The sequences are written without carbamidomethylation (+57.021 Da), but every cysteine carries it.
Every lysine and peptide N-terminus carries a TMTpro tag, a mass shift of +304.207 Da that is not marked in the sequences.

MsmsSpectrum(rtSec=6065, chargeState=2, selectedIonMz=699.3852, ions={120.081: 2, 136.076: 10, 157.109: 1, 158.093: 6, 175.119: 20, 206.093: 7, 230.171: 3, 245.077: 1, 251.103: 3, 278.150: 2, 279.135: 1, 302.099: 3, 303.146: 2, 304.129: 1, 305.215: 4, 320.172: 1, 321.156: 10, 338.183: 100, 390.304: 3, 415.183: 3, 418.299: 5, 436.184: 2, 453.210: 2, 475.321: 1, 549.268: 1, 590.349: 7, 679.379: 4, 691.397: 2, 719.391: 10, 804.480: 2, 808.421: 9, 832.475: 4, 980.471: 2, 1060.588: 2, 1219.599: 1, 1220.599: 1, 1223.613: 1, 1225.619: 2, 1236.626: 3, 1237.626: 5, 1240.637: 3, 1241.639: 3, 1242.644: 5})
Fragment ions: 175.12 [y1 +R], 338.18 [y2 +Y], 453.21 [y3 +D], 679.38 [y5 +IL], 808.42 [y6 +E], 980.47 [y8 +GD], 418.30 [b1 +L], 475.32 [b2 +G], 590.35 [b3 +D], 719.39 [b4 +E], 832.48 [b5 +I], 1060.59 [b7 +LD], 157.11 [y1-H2O], 158.09 [y1-NH3], 320.17 [y2-H2O], 321.16 [y2-NH3], 436.18 [y3-NH3], 549.27 [y4-NH3], 390.30 [a1], 691.40 [a4], 804.48 [a5], 245.08 [int DE], 302.10 [int GDE], 415.18 [int GDEI], 136.08 [Y immonium], 305.22 [whole tag]
Call: LGDEILDYR
Confidence: almost certain, 99%
Modifications: only the fixed ones; Elemental formula: C56[13C]7H101N13[15N]2O20; Theoretical neutral mass: 1396.7523 Da; Cleavages seen: 8 of 8; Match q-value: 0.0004; Order not fixed by the main ion series: none

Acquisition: This sample is of Rattus norvegicus origin. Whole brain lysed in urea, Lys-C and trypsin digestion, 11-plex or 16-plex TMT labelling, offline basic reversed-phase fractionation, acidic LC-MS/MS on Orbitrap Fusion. The sample: material: whole brain. Digested with trypsin. Tandem mass spectra were obtained on Orbitrap Fusion by means of HCD fragmentation.